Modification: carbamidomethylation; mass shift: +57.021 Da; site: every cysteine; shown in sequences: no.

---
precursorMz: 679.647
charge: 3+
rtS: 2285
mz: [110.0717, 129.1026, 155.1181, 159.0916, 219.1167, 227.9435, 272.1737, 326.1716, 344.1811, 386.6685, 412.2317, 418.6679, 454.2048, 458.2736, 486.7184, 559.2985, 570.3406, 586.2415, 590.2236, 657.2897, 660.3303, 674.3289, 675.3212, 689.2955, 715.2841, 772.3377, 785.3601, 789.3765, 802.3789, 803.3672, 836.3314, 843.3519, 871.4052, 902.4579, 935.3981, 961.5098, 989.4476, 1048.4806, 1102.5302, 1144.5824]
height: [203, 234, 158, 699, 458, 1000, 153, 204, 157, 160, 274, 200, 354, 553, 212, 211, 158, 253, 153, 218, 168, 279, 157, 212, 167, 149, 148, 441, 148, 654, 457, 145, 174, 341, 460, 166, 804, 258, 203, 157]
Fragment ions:
110.0717: immonium H
129.1026: y1-H2O
159.0916: immonium W
219.1167: a2
412.2317: y3
418.6679: b7²⁺
486.7184: y7-NH3²⁺
559.2985: y4
674.3289: y5
785.3601: y6-H2O
803.3672: y6
836.3314: b7
935.3981: b8
989.4476: y7
1048.4806: b9
1102.5302: y8
Sequences that fit:
- M[Oxidation]VGEKCDVLWEDFHQK [good]
Monoisotopic mass: 2035.9132 Da

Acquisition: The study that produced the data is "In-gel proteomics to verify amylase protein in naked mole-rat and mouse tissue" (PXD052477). Species in the dataset: Mus musculus and Heterocephalus glaber. Sample conditions: extract: in-gel tryptic digest. The proteins had been digested by trypsin. The spectra come from Orbitrap Exploris 480, and fragmentation was by HCD.